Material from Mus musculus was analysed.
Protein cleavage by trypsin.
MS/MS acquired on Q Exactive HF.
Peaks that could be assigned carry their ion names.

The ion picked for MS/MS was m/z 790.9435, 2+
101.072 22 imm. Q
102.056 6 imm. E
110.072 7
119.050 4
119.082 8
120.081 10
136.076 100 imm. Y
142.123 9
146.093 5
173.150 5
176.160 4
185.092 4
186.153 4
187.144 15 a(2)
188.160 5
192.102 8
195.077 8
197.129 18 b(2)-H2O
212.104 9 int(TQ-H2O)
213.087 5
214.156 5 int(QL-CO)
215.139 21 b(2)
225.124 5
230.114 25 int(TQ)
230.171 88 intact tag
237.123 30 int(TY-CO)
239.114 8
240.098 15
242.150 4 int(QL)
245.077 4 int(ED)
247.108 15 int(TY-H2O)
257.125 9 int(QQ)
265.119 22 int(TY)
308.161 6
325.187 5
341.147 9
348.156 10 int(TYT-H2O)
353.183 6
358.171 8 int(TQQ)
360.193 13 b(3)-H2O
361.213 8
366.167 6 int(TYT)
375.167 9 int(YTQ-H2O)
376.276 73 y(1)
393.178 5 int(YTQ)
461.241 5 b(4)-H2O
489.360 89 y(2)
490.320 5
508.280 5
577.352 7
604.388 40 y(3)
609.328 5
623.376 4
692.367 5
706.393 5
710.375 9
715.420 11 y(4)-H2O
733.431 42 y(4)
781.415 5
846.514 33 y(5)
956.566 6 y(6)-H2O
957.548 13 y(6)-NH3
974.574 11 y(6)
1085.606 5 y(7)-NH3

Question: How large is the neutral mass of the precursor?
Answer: 1579.872 Da, the result of (m/z minus 1.00728) times 2.

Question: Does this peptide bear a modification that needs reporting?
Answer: Yes. The peptide carries the following: a TMT 6/10/11-plex tag on K11.

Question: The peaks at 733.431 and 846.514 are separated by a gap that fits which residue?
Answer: Here the gap is 113.083, a match for leucine or isoleucine (L/I) with its residue mass of 113.084.

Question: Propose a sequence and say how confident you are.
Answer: LTYTQQLEDLK[+229.1629]
Probability: 99%

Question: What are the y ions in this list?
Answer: y1, y2, y3, y4, y5 and y6.

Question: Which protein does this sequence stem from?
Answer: Myosin-7 (Myh7, Q91Z83), residues 1306 to 1316.

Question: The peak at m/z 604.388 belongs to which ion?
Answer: At m/z 604.388: y(3), corresponding to the last 3 residues (DLK), charge 1+.